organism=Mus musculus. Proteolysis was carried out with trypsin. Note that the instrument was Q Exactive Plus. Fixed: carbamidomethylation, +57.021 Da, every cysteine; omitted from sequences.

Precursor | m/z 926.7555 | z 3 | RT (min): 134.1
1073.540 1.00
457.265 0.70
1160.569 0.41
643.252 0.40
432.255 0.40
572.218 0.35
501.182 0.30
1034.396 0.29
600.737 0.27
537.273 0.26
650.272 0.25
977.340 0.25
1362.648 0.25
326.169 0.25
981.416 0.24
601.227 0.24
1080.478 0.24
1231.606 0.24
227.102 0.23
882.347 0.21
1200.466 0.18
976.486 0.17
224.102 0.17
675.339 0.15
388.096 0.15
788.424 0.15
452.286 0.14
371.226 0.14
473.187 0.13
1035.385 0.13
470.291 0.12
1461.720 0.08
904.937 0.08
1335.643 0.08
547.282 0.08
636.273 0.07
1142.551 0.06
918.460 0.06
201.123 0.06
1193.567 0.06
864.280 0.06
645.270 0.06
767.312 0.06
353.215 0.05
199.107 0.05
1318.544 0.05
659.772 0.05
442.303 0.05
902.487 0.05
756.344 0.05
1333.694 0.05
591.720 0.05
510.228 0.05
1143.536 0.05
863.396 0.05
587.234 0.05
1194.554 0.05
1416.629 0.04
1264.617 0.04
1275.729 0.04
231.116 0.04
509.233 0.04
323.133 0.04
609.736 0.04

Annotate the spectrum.
432.255 (y4), 547.282 (y5), 675.339 (y6), 788.424 (y7), 976.486 (y9), 1073.540 (y10), 537.273 (y10^2), 1160.569 (y11), 1231.606 (y12), 1362.648 (y13), 1461.720 (y14), 864.280 (b7), 609.736 (b11^2), 1142.551 (y11-H2O), 1143.536 (y11-NH3), 1200.466 (b11-H2O), 600.737 (b11-H2O^2), 650.272 (b12-H2O^2), 201.123 (internal-LS), 231.116 (internal-VM)

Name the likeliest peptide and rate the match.
SM(ox)DHFDDIGPSVVMASPGMIQN(deam)GLSR (prob. 0.95)

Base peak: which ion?
mz=1073.540; ion=y10; description=the last 10 residues (PGMIQNGLSR), charge 1+

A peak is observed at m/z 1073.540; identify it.
That's y10 at m/z 1073.540, in other words the last 10 residues (PGMIQNGLSR), charge 1+.

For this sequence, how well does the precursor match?
The computed m/z is 926.7559; the error is therefore -0.4 ppm.